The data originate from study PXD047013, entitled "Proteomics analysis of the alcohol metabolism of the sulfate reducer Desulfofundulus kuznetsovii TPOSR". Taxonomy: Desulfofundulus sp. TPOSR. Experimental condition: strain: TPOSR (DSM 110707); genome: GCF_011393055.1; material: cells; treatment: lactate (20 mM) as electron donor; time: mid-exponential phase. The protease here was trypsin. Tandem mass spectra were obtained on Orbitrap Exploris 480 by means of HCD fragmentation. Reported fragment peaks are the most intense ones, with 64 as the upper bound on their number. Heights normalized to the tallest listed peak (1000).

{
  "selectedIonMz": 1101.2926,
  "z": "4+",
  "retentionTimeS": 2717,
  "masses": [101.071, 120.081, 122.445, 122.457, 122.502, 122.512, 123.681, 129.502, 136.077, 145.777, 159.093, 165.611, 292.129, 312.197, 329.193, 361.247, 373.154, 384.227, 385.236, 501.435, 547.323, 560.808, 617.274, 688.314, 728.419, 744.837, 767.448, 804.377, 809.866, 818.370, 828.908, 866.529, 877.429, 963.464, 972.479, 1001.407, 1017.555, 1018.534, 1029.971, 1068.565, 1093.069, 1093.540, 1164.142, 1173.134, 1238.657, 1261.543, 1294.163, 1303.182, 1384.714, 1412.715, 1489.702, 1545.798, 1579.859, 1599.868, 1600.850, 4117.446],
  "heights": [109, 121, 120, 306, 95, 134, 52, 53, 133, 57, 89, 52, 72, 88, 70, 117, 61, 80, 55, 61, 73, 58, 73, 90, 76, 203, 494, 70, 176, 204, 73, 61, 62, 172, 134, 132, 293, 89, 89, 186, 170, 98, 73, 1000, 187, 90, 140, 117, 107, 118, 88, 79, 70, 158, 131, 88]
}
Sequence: EGWQEAHYPYLNFYQMPITPVTHPDGSTLYVPVELPGR
Reliability: 90%
Error: +4.7 ppm | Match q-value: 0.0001 | Measured neutral mass: 4401.141 Da | Residues whose order the peaks leave open: E1-W3, Q4-Y8, P9-Y10, L11-N12, Y14-Q15, P17-T19, P20-H23, P24-Y30, P32-L35, P36-R38
Interpreted peaks: 1173.134 y(22)^2+ | 767.448 y(7) | 1017.555 y(19)^2+ | 818.370 b(13)^2+ | 744.837 b(12)^2+ | 1238.657 y(23)^2+ | 809.866 b(13)-NH3^2+ | 1599.868 y(15) | 1294.163 y(24)-NH3^2+ | 136.077 imm. Y | 1001.407 b(8) | 120.081 imm. F | 101.071 imm. Q | 1261.543 b(10) | 159.093 imm. W | 312.197 int(PIT) | 384.227 y(7)^2+ | 1164.142 y(22)-H2O^2+ | 292.129 int(YQ) | 329.193 y(3) | 373.154 b(3) | 866.529 y(8)